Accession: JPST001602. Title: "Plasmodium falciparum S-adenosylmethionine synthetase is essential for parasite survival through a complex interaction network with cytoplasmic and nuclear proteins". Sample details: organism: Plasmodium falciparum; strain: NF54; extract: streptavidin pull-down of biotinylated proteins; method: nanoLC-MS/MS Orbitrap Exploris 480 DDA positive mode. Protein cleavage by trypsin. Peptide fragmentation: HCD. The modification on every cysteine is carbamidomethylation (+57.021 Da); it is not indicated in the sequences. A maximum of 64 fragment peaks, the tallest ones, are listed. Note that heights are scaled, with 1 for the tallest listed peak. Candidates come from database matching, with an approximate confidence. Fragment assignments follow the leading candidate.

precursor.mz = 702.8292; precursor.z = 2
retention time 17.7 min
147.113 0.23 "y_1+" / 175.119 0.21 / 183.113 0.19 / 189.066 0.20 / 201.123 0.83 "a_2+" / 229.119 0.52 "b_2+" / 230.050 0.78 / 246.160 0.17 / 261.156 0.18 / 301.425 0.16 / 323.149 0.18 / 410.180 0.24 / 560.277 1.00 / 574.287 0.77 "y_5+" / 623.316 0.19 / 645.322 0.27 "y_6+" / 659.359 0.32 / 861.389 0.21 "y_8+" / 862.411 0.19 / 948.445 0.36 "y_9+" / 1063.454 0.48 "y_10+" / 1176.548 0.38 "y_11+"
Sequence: EVLDSSEAPTNDK
Confidence: confident, 99%
PTMs: none
Precursor error: +1.6 ppm
Matched intensity: 50%
Bond coverage: 7 of 12
Measured neutral mass: 1403.644 Da
Order taken from the database: E1-V2, S6-E7, P9-D12